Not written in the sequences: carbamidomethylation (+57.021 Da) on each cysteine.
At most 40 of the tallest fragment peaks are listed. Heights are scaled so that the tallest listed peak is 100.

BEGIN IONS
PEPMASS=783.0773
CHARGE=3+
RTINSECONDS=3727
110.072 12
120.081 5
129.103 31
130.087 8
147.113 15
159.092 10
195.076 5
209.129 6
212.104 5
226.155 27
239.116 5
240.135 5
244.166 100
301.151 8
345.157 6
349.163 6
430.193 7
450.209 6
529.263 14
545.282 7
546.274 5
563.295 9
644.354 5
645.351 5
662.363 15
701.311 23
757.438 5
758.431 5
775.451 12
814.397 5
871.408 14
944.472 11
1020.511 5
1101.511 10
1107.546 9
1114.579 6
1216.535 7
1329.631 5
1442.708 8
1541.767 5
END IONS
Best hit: PNHTLVLLDTEGLGDVEKGDPK (prob. 0.90)
Mods: none; Monoisotopic mass: 2346.2067 Da; Precursor error: +1.4 ppm; Cleavages seen: 10 of 21; From protein: Guanylate-binding protein 6 (GBP6, Q6ZN66); Position in protein: 89-110; Species: Homo sapiens; Order not shown by the fragments: P1-N2, L8-E11, G12-L13, G14-D20
Identified fragments: y2+ = 244.166, y1-H2O+ = 129.103, y2-H2O+ = 226.155, y1+ = 147.113, b6+ = 662.363, immonium H = 110.072, b7+ = 775.451, y9+ = 944.472, b5+ = 563.295, internal KGD = 301.151, y1-NH3+ = 130.087, b5-H2O+ = 545.282, internal EKGD = 430.193, b3+ = 349.163, b4+ = 450.209, y11+ = 1114.579, b2-NH3+ = 195.076, b6-H2O+ = 644.354, b7-H2O+ = 757.438, b5-NH3+ = 546.274, internal HT = 239.116, b2+ = 212.104

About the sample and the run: The sample was prepared from Homo sapiens. For digestion, trypsin was used. Fragmentation | HCD.